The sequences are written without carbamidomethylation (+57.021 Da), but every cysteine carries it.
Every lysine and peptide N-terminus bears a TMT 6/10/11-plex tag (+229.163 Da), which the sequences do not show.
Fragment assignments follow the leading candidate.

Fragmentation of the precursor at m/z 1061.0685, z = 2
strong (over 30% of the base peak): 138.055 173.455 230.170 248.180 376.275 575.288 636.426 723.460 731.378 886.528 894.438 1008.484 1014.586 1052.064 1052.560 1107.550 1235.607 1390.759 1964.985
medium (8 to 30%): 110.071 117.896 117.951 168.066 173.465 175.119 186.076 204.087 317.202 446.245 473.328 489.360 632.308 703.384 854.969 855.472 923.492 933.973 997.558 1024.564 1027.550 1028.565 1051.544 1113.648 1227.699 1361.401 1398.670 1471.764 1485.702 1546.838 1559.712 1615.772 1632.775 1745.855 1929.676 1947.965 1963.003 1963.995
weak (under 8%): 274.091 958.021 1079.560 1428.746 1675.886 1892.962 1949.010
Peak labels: 230.170 (intact tag), 317.202 (b1), 376.275 (y1), 446.245 (b2), 489.360 (y2), 575.288 (b3), 632.308 (b4), 636.426 (y3), 703.384 (a5), 723.460 (y4), 731.378 (b5), 886.528 (y5), 894.438 (b6), 997.558 (y6-NH3), 1008.484 (b7), 1014.586 (y6), 1052.064 (prec-H2O 2+), 1052.560 (prec-NH3 2+), 1079.560 (a8), 1107.550 (b8), 1113.648 (y7), 1227.699 (y8), 1235.607 (b9), 1390.759 (y9), 1398.670 (b10), 1485.702 (b11), 1546.838 (y11), 1632.775 (b12), 1675.886 (y12), 1745.855 (b13)
Peptide: SEEGVYNVQYSFIK (confident, 99%)
Formula: C92[13C]8H151N19[15N]2O29
Theoretical neutral mass: 2120.1196 Da
Error: +1.4 ppm
Bonds covered: 13 of 13
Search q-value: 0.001
Protein match: Palmitoyl-protein thioesterase ABHD10, mitochondrial (ABHD10, Q9NUJ1)
Position in protein: 210-223
Organism: Homo sapiens
Neutral mass: 2120.122 Da
Specificity: one end was not made by the enzyme
Order taken from the database: none

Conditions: Material from Homo sapiens was analysed. Sample details: material: sperm from semen; clinical group: normal. The protease here was trypsin. Acquired on Orbitrap Fusion with HCD.